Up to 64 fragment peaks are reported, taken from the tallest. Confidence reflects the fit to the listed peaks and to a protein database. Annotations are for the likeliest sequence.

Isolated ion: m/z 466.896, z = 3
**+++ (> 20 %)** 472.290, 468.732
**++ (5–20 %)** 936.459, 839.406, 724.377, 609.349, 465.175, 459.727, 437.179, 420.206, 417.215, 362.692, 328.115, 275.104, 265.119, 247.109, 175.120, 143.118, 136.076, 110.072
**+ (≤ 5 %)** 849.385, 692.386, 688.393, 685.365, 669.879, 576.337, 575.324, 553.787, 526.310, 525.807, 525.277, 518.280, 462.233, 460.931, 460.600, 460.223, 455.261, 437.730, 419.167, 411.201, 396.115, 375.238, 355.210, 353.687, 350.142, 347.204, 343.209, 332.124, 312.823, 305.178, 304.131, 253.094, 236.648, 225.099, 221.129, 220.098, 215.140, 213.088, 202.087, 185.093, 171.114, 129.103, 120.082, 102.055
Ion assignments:
- 175.120: y1
- 375.238: y3
- 472.290: y4
- 236.648: y4²⁺
- 609.349: y5
- 305.178: y5²⁺
- 724.377: y6
- 362.692: y6²⁺
- 839.406: y7
- 420.206: y7²⁺
- 936.459: y8
- 468.732: y8²⁺
- 525.277: y9²⁺
- 553.787: y10²⁺
- 455.261: y4-NH3
- 353.687: y6-H2O²⁺
- 411.201: y7-H2O²⁺
- 459.727: y8-H2O²⁺
- 460.223: y8-NH3²⁺
- 275.104: b2-H2O
- 332.124: b3-H2O
- 102.055: a1
- 265.119: a2
- 143.118: int. GI-CO
- 171.114: int. GI
- 185.093: int. PS
- 213.088: int. PD
- 225.099: int. DH-CO
- 253.094: int. DH
- 328.115: int. PDD
- 437.179: int. DHPS
- 465.175: int. PDDH
- 110.072: imm. H
- 136.076: imm. Y
Best match: EYGIPDDHPSLR
Certainty: 99%
Intensity explained: 81%
Cleavages seen: 9 of 11
Precursor neutral mass: 1397.666 Da

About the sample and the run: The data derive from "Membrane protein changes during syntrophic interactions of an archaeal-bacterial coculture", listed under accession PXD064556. Organisms in this study: Nitratidesulfovibrio vulgaris str. Hildenborough and Methanococcus maripaludis S2. Sample details: material: whole cells; medium: CCMA medium, anaerobic, 37 °C; time: stationary phase. Peptides were generated by digestion with trypsin. The spectra come from Orbitrap Exploris 480, and fragmentation was by HCD.